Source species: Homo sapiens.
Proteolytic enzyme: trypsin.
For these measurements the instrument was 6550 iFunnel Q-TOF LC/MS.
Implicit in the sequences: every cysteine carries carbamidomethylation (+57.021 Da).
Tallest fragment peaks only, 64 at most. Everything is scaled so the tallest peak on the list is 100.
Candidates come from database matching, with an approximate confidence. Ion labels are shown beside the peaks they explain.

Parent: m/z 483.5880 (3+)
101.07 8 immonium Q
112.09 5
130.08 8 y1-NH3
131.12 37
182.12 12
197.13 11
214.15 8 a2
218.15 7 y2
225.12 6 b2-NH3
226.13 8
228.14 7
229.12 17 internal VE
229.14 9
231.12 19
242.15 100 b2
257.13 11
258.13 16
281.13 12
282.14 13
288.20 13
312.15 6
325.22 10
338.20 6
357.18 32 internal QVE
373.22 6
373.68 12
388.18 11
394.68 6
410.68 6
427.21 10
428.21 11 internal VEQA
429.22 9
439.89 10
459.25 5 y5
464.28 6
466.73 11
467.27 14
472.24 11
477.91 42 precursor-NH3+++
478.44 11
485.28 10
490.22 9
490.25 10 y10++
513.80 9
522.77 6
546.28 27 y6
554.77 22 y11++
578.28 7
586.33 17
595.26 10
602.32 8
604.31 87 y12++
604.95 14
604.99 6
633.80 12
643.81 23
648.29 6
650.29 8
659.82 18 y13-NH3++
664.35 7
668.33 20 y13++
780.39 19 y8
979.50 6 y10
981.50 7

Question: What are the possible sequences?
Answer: LQVEQAPHSSPGAK
Confidence: confident
Competing matches: none in contention

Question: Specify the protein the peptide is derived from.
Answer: Guanosine-3',5'-bis(diphosphate) 3'-pyrophosphohydrolase MESH1 (HDDC3, Q8N4P3), residues 103 to 116.

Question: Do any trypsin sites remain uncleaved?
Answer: No, none.

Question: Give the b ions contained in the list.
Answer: b2.